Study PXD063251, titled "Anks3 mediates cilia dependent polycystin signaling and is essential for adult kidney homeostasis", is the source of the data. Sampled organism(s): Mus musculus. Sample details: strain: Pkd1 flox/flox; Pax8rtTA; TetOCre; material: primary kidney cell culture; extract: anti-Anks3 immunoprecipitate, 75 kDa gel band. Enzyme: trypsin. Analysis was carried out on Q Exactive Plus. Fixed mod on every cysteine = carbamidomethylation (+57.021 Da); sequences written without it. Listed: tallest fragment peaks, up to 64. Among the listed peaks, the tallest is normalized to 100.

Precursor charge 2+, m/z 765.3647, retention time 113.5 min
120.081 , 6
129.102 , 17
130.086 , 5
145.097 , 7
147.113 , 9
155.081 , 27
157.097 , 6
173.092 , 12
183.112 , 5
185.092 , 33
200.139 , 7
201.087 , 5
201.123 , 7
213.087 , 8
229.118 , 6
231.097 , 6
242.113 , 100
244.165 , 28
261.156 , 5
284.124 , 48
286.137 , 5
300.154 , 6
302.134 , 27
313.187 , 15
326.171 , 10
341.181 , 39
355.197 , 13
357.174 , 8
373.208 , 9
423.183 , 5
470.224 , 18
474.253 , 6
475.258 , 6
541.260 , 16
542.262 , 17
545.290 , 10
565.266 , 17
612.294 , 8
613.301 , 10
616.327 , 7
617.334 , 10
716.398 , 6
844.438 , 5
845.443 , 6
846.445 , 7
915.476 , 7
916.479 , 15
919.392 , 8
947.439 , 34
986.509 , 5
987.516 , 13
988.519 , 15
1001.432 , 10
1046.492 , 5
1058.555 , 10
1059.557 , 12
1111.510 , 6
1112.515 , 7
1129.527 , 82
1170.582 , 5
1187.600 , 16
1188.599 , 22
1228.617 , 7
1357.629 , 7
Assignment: ATEVPLSWESFNK plus a sodium ion in place of a proton (+21.982 Da), site not determined [probable]
Source protein: Scinderin (Scin, Q60604) | Protein's organism: Mus musculus
What each peak is: imm(F) = 120.081; y1-H2O = 129.102; y1-NH3 = 130.086; a2 = 145.097; y1 = 147.113; b2-H2O = 155.081; b2 = 173.092; y2 = 261.156; b3-H2O = 284.124; b3 = 302.134; EVP internal = 326.171; y9²⁺ = 565.266; y7 = 919.392; y9-H2O = 1111.510; y9-H2O iso1 = 1112.515; y9 = 1129.527; y11 = 1357.629